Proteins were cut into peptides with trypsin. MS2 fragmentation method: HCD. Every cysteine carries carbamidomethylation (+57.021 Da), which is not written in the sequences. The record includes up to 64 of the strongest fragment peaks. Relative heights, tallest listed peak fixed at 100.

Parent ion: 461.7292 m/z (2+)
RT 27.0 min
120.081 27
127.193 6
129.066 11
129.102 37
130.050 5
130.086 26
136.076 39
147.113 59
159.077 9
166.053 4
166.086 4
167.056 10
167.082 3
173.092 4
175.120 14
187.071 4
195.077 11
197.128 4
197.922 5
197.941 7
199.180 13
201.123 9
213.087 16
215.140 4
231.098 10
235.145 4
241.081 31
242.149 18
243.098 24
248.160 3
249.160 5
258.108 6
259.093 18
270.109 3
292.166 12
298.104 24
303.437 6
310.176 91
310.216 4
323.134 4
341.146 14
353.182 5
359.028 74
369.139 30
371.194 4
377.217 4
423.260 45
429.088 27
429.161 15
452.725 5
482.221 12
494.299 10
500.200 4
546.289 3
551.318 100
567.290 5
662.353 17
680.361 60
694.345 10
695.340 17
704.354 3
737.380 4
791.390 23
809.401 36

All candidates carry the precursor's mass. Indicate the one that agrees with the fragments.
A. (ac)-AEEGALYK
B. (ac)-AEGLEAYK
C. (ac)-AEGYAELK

A, namely (ac)-AEEGALYK. b and y ion matches: 10 for A, 5 for B and 4 for C.

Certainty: 0.99
Peak assignments: int GA at 129.066, y1-H2O at 129.102, y1-NH3 at 130.086, immonium Y at 136.076, y1 at 147.113, int EG-CO at 159.077, int EG at 187.071, int EE-CO at 231.098, int EE-H2O at 241.081, int GAL at 242.149, b2 at 243.098, int EGA at 258.108, int EE at 259.093, y2-H2O at 292.166, y2 at 310.176, int EGAL at 371.194, y3 at 423.260, b4 at 429.161, prec-H2O 2+ at 452.725, y4 at 494.299, b5 at 500.200, y5 at 551.318, y6-H2O at 662.353, y6 at 680.361, y7-H2O at 791.390, y7 at 809.401